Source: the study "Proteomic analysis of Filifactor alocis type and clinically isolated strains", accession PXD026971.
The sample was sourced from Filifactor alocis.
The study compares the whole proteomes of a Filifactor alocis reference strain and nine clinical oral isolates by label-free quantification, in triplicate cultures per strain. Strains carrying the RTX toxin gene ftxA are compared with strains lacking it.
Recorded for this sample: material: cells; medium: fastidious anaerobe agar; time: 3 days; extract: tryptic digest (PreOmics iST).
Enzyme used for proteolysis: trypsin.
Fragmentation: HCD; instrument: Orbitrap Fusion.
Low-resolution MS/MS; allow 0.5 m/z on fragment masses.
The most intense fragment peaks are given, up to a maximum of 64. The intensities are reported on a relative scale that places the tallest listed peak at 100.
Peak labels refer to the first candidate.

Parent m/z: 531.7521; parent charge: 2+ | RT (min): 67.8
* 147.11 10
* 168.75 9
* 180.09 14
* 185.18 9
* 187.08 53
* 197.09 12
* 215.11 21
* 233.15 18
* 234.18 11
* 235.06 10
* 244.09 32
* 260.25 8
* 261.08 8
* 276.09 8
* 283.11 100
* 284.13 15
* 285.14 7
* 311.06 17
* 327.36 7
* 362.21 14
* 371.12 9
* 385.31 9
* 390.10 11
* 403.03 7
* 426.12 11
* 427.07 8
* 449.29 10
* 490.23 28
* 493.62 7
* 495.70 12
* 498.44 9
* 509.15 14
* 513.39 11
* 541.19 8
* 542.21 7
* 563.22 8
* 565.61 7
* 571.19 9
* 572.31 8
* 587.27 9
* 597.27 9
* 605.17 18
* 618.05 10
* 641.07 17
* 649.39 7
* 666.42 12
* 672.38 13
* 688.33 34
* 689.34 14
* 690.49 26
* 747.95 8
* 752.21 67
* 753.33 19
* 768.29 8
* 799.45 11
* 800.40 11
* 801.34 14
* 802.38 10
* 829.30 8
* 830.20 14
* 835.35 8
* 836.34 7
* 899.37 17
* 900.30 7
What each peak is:
147.11 → y1 +K
244.09 → y2 +P
490.23 → y4 +VM[Oxidation]
605.17 → y5 +D
752.21 → y6 +F
899.37 → y7 +F
311.06 → b2 +YF
672.38 → b5 +FDV
801.34 → b6-18
283.11 → a2
753.33 → y6 isotope
900.30 → y7 isotope
Interpretation: YFFDVM[Oxidation]PK 99%
Formula: C52H71N9O13S | Calculated monoisotopic mass: 1061.4892 Da | Error: +0.4 ppm | Explained intensity: 36% | Backbone bonds with an ion: 7 of 7 | Taxon: Filifactor alocis | Order taken from the database: none